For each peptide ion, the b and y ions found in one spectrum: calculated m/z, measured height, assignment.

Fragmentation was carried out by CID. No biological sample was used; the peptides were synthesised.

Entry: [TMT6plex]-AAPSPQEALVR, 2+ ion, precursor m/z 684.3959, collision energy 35
(274.187 2) y2|(301.207 35) b1|(372.244 49) b2|(387.271 1) y3|(406.735 2) y7^2|(458.309 27) y4|(469.297 1) b3|(534.296 2) y10^2|(556.329 23) b4|(587.351 2) y5
(653.382 2) b5|(781.441 5) b6|(812.462 10) y7|(899.495 5) y8|(910.483 22) b7|(981.520 9) b8|(996.547 100) y9|(1067.584 33) y10|(1094.604 10) b9|(1193.673 15) b10

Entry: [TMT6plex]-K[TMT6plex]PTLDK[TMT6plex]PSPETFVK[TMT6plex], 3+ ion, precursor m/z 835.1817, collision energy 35
(376.276 14) y1|(475.344 4) y2|(507.323 9) b5^2|(587.428 26) b1|(622.413 5) y3|(685.952 26) b6^2|(723.460 10) y4|(734.479 3) b7^2|(745.953 100) y9^2|(777.995 18) b8^2
(785.529 6) b3|(803.466 36) y10^2|(826.521 12) b9^2|(852.503 1) y5|(860.008 2) y11^2|(891.042 8) b10^2|(898.613 3) b4|(941.566 3) b11^2|(949.556 17) y6|(959.059 22) y13^2
(1013.640 70) b5|(1015.100 27) b12^2|(1036.588 4) y7|(1064.635 4) b13^2|(1133.640 17) y8|(1370.897 1) b6|(1490.898 5) y9

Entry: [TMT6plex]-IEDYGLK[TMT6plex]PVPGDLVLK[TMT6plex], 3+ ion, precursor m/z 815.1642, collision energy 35
(343.254 5) b1|(376.276 13) y1|(472.297 8) b2|(485.810 4) y7^2|(489.360 20) y2|(583.871 1) y9^2|(587.324 48) b3|(588.428 18) y3|(639.379 59) b7^2|(687.905 10) b8^2
(701.512 40) y4|(737.440 100) b9^2|(750.387 5) b4|(762.500 15) y10^2|(807.409 3) b5|(847.553 7) y12^2|(871.990 67) b12^2|(873.561 14) y6|(920.493 13) b6|(928.532 49) b13^2
(970.613 68) y7|(978.066 19) b14^2|(986.598 9) y14^2|(1034.608 11) b15^2|(1051.119 17) y15^2|(1069.682 2) y8|(1166.735 35) y9|(1277.751 6) b7|(1473.872 4) b9

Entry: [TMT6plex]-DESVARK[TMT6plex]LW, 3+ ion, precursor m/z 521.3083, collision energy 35
(205.097 9) y1|(318.181 6) y2|(345.197 44) b1|(416.274 38) y4^2|(444.243 100) b6^2|(451.792 19) y5^2|(474.240 38) b2|(501.327 6) y6^2|(544.843 66) y7^2|(561.272 38) b3
(609.364 69) y8^2|(660.340 34) b4|(675.439 28) y3|(679.414 3) b8^2|(731.377 16) b5|(887.478 6) b6

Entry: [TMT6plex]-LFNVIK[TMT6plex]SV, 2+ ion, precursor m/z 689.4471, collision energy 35
(343.254 29) b1|(490.323 21) b2|(562.376 32) y3|(587.392 100) b6^2|(604.366 31) b3|(630.908 61) b7^2|(703.434 26) b4|(774.529 15) y5|(816.518 27) b5|(888.572 34) y6
(1035.640 58) y7

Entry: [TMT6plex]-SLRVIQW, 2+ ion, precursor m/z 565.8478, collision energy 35
(205.097 3) y1|(317.202 6) b1|(333.156 5) y2|(343.232 11) b4^2|(399.774 21) b5^2|(407.750 1) y6^2|(430.286 6) b2|(446.240 3) y3|(463.803 100) b6^2|(545.308 5) y4
(586.387 5) b3|(685.456 4) b4|(701.409 4) y5|(798.540 11) b5|(814.493 7) y6|(926.598 10) b6

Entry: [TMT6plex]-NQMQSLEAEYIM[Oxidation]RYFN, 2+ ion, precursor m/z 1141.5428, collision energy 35
(344.213 11) b1|(472.272 4) b2|(603.312 2) b3|(731.371 16) b4|(746.329 8) y5|(776.361 3) y12^2|(840.390 4) y13^2|(859.413 55) y6|(920.450 3) b13^2|(931.487 2) b6
(969.940 4) y15^2|(1001.982 3) b14^2|(1022.476 25) y7|(1060.529 11) b7|(1075.516 100) b15^2|(1260.609 1) b9|(1423.672 10) b10|(1551.715 5) y12|(1679.773 12) y13|(1810.814 6) y14
(1938.872 4) y15

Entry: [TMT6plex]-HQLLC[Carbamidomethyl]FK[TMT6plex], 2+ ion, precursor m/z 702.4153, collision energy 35
(367.229 53) b1|(376.276 36) y1|(441.247 2) b5^2|(495.288 66) b2|(523.344 41) y2|(608.372 74) b3|(683.375 99) y3|(721.456 51) b4|(796.459 92) y4|(881.486 23) b5
(909.543 100) y5|(1028.555 24) b6|(1037.602 95) y6

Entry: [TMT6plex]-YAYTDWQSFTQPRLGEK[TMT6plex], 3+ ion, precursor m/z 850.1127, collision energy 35
(376.276 35) y1|(393.234 42) b1|(416.266 4) y5^2|(464.271 56) b2|(505.318 7) y2|(528.822 5) y7^2|(562.340 26) y3|(579.346 9) y8^2|(627.334 40) b3|(652.880 12) y9^2
(675.424 28) y4|(696.396 25) y10^2|(728.382 26) b4|(760.425 19) y11^2|(831.525 25) y5|(843.409 61) b5|(853.465 56) y12^2|(910.978 18) y13^2|(928.578 37) y6|(937.457 16) b13^2
(961.502 49) y14^2|(1022.510 11) b15^2|(1029.488 23) b6|(1043.034 63) y15^2|(1056.636 12) y7|(1078.552 100) y16^2|(1087.031 37) b16^2|(1157.547 33) b7|(1244.578 9) b8|(1304.752 7) y9
(1391.647 19) b9|(1492.695 4) b10|(1519.843 2) y11|(1620.753 5) b11|(1705.922 4) y12